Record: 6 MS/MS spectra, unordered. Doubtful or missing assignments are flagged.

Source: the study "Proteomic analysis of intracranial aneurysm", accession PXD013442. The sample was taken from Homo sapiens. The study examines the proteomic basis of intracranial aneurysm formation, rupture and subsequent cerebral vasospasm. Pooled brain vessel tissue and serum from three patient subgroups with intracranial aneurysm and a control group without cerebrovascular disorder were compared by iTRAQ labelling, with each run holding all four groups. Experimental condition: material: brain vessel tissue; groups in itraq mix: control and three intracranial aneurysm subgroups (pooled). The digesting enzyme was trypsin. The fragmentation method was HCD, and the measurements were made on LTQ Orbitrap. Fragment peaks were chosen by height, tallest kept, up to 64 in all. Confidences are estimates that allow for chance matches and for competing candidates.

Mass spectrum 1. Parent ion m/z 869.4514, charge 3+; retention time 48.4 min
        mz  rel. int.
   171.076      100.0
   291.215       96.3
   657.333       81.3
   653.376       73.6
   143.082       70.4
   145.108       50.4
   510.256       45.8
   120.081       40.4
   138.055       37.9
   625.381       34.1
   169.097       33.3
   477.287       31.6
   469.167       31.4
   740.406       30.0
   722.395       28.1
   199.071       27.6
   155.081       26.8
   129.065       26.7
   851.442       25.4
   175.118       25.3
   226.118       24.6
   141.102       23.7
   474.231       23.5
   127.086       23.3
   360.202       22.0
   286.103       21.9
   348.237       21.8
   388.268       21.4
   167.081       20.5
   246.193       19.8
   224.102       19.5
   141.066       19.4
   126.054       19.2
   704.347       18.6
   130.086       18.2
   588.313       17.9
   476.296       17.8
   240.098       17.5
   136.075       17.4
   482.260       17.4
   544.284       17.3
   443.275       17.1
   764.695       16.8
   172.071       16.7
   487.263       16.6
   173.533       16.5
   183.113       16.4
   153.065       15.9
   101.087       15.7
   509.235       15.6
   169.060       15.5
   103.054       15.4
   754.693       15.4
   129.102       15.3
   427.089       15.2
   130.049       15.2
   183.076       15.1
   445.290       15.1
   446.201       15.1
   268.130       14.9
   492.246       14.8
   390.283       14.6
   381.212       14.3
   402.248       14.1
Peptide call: unidentified

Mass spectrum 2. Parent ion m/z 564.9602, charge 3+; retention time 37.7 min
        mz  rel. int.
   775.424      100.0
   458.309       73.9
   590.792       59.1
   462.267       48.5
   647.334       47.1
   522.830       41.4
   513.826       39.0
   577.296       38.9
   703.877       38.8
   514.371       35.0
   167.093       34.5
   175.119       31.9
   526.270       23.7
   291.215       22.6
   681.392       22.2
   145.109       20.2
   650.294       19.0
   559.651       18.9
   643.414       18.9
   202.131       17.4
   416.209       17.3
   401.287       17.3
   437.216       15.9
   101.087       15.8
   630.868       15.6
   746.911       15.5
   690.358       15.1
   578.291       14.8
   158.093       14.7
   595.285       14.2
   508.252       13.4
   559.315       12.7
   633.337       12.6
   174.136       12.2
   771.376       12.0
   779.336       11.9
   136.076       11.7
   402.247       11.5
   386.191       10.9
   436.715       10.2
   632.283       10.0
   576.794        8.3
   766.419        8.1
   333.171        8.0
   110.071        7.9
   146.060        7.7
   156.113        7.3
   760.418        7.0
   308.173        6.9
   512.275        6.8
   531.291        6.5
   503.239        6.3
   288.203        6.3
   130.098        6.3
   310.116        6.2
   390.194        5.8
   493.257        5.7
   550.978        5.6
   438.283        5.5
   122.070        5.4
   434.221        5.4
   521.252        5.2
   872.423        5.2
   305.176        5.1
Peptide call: no peptide assigned

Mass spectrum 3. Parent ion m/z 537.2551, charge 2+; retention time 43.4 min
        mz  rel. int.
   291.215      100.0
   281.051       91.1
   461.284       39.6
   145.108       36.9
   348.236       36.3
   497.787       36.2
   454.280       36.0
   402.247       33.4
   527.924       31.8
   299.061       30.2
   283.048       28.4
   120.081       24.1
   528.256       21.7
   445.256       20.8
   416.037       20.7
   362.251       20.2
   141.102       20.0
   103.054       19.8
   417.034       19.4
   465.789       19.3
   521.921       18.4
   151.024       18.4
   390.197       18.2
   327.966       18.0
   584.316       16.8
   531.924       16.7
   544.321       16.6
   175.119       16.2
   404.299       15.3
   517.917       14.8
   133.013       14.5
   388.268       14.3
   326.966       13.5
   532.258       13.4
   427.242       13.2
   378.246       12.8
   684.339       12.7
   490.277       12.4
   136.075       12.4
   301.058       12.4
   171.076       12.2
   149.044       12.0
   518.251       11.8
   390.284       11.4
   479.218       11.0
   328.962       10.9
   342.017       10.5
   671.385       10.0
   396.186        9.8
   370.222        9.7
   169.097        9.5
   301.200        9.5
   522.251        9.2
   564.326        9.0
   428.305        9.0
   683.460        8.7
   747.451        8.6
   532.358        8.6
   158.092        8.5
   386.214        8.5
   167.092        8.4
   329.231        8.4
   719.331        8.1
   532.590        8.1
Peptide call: no reliable match

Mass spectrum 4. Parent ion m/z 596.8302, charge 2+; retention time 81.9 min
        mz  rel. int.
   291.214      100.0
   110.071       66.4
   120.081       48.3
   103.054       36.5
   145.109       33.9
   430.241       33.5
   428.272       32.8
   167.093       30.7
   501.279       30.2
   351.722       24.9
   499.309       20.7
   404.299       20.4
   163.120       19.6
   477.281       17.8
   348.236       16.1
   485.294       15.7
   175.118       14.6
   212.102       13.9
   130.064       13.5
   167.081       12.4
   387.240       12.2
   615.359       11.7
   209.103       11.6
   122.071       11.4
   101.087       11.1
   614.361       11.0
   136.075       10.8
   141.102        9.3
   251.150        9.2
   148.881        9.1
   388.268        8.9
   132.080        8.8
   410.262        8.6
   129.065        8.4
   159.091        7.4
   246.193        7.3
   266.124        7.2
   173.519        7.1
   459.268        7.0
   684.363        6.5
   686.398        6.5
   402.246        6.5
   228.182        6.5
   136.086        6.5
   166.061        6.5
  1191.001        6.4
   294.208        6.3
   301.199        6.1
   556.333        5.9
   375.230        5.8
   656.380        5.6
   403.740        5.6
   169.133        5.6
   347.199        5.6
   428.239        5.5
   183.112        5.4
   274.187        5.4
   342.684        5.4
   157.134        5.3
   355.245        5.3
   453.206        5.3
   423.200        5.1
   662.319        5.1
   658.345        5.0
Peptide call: no peptide assigned

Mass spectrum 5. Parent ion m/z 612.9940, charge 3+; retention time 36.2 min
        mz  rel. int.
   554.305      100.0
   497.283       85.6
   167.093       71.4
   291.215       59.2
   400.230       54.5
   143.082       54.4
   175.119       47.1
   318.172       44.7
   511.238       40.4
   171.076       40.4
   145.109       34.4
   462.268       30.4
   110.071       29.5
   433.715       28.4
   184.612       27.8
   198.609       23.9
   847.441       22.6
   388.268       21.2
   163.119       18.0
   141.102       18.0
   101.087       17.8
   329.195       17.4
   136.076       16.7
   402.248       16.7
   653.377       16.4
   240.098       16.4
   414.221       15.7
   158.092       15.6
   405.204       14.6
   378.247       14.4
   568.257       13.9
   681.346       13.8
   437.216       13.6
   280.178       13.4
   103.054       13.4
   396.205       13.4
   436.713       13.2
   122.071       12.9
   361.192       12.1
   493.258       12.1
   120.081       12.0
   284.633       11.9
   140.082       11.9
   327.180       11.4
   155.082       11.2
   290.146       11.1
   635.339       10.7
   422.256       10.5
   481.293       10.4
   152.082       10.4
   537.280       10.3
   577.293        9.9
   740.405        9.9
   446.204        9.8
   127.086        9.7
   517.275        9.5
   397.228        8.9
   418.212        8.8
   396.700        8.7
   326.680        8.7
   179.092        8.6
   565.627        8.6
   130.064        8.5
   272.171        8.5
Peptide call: unidentified

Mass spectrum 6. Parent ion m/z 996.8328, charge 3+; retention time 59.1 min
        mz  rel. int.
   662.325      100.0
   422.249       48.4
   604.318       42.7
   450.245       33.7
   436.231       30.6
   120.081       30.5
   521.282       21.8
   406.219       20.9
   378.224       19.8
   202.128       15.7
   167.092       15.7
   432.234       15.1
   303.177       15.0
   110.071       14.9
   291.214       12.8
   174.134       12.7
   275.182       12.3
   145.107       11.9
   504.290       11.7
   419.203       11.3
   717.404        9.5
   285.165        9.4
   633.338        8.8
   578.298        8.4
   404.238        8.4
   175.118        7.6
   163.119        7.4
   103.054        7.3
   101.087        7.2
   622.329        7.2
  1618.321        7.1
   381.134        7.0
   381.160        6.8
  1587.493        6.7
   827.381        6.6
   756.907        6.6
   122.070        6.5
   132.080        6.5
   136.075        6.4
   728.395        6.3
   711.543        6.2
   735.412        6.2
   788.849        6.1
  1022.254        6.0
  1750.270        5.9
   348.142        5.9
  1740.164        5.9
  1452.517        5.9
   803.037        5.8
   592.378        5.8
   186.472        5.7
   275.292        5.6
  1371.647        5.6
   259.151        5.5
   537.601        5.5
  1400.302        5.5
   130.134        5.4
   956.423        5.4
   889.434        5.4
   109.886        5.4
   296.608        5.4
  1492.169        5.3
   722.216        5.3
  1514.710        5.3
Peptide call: no confident match